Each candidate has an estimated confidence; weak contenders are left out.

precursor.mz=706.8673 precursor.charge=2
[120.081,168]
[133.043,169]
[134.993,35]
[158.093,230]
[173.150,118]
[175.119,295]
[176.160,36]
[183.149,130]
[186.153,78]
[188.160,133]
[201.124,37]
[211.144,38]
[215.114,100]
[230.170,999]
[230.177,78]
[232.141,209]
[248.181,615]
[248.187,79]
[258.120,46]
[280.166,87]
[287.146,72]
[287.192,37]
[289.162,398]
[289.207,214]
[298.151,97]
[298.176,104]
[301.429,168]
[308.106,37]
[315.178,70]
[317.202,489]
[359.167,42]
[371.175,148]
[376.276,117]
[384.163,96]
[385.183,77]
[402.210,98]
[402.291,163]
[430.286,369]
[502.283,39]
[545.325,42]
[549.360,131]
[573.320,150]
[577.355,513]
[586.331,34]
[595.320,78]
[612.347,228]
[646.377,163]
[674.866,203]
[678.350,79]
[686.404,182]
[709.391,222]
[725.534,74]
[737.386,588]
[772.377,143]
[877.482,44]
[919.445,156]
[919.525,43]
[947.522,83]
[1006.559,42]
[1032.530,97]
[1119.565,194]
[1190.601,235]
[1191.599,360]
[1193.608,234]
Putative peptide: [TMT6plex]-SLFC[Carbamidomethyl]PLSM[Oxidation]GR
Certainty: 99%
Modifications: a TMT 6/10/11-plex tag on the N-terminus, carbamidomethylation on C4 and oxidation on M8 | Elemental formula: C58[13C]4H102N15[15N]O17S2 | Backbone bonds with an ion: 7 of 9 | Source protein: SH2 domain-containing protein 5 (Sh2d5, Q8JZW5) | Species: Mus musculus | Neutral mass: 1411.720 Da | Order not fixed by the main ion series: P5-L6, S7-M8
Fragment annotation:
[120.081,168] = imm(F)
[133.043,169] = imm(C(cam))
[134.993,35] = unassigned
[158.093,230] = y1-17
[173.150,118] = unassigned
[175.119,295] = y1
[176.160,36] = unassigned
[183.149,130] = unassigned
[186.153,78] = unassigned
[188.160,133] = unassigned
[201.124,37] = unassigned
[211.144,38] = unassigned
[215.114,100] = y2-17
[230.170,999] = intact tag
[230.177,78] = unassigned
[232.141,209] = y2
[248.181,615] = unassigned
[248.187,79] = unassigned
[258.120,46] = unassigned
[280.166,87] = internal-PLS-18
[287.146,72] = unassigned
[287.192,37] = unassigned
[289.162,398] = unassigned
[289.207,214] = a1
[298.151,97] = unassigned
[298.176,104] = internal-PLS
[301.429,168] = unassigned
[308.106,37] = unassigned
[315.178,70] = y3-64
[317.202,489] = b1
[359.167,42] = unassigned
[371.175,148] = internal-C[Carbamidomethyl]PL
[376.276,117] = unassigned
[384.163,96] = unassigned
[385.183,77] = unassigned
[402.210,98] = y4-64
[402.291,163] = a2
[430.286,369] = b2
[502.283,39] = unassigned
[545.325,42] = unassigned
[549.360,131] = a3
[573.320,150] = unassigned
[577.355,513] = b3
[586.331,34] = unassigned
[595.320,78] = unassigned
[612.347,228] = y6-64
[646.377,163] = unassigned
[674.866,203] = precursor-64^2
[678.350,79] = unassigned
[686.404,182] = unassigned
[709.391,222] = a4
[725.534,74] = unassigned
[737.386,588] = b4
[772.377,143] = y7-64
[877.482,44] = unassigned
[919.445,156] = y8-64
[919.525,43] = a6
[947.522,83] = b6
[1006.559,42] = unassigned
[1032.530,97] = y9-64
[1119.565,194] = unassigned
[1190.601,235] = unassigned
[1191.599,360] = unassigned
[1193.608,234] = unassigned

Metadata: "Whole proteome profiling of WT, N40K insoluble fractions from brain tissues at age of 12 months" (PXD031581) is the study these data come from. Derived from Mus musculus. The sample: run type: fraction series; material: hippocampus; time: 12 months of age; extract: RIPA-insoluble fraction (8 M urea, 2% SDS); tmt mix: wild type and N40K transgenic; fraction: 36. For digestion, trypsin was used. Instrument and fragmentation method: Q Exactive HF, HCD.